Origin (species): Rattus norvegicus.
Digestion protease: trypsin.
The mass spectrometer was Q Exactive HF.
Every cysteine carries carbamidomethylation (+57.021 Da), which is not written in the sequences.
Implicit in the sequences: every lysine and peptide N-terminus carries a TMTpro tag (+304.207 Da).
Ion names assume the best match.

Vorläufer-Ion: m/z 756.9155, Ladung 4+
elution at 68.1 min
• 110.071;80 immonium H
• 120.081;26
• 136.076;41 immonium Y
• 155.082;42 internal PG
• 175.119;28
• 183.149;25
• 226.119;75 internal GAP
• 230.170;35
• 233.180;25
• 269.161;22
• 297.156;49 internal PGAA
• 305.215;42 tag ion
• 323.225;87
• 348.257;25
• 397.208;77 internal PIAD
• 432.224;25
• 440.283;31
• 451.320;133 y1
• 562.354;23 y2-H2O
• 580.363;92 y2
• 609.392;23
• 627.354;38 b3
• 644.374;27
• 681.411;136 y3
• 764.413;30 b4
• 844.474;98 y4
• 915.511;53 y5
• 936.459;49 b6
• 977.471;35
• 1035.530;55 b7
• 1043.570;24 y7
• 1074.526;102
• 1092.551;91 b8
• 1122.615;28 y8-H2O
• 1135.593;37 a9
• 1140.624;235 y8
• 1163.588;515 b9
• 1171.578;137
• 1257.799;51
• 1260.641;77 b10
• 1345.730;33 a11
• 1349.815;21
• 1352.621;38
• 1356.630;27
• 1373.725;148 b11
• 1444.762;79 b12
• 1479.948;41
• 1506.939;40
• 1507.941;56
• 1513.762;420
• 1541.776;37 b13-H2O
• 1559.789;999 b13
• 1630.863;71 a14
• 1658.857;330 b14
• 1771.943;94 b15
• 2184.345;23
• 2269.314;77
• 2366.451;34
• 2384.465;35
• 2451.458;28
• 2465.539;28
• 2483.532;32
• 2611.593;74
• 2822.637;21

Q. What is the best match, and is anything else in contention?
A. QGHHGDVGAPIADVILPGAAYTEK
Chance of being right: 99%

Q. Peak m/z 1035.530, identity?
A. m/z 1035.530 is b7: the first 7 residues (QGHHGDV), charge 1+.

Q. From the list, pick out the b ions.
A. b3, b4, b6, b7, b8, b9, b10, b11, b12, b13, b14 and b15.

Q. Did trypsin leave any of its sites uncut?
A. None were missed.

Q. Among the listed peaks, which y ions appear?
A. y1, y2, y3, y4, y5, y7 and y8.